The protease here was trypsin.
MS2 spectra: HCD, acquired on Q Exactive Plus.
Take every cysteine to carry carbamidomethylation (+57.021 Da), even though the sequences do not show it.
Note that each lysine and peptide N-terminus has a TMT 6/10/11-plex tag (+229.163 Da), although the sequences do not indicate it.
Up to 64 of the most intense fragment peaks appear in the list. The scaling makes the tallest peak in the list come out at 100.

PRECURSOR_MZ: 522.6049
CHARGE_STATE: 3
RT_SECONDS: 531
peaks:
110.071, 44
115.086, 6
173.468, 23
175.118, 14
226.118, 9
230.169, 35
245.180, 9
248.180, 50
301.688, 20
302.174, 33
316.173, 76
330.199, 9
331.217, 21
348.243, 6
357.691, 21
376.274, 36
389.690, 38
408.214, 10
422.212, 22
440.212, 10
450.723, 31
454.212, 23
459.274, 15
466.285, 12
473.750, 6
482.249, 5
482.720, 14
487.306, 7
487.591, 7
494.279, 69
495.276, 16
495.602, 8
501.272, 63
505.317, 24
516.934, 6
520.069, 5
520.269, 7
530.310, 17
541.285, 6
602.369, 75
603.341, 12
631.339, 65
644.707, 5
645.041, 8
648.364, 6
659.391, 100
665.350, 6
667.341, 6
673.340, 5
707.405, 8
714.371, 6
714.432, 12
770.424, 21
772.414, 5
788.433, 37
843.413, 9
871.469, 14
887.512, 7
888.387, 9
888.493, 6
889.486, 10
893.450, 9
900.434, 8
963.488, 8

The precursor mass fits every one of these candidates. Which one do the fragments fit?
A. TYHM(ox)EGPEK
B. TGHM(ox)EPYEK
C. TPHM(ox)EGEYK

Selected: A, TYHM(ox)EGPEK. For the b and y ions, the match counts are 14 for A, 3 for B and 2 for C.

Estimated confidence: confident
Ions assigned:
376.274 y1
505.317 y2
602.369 y3
301.688 y3 2+
659.391 y4
330.199 y4 2+
788.433 y5
331.217 b1
494.279 b2
631.339 b3
316.173 b3 2+
389.690 b4 2+
454.212 b5 2+
482.720 b6 2+
487.306 y2-H2O
770.424 y5-H2O
871.469 y6-CH4SO
714.371 b4-CH4SO
843.413 b5-CH4SO
900.434 b6-CH4SO
466.285 a2
603.341 a3
501.272 parent-CH4SO 3+
516.934 parent-NH3 3+
110.071 H immonium
230.169 whole tag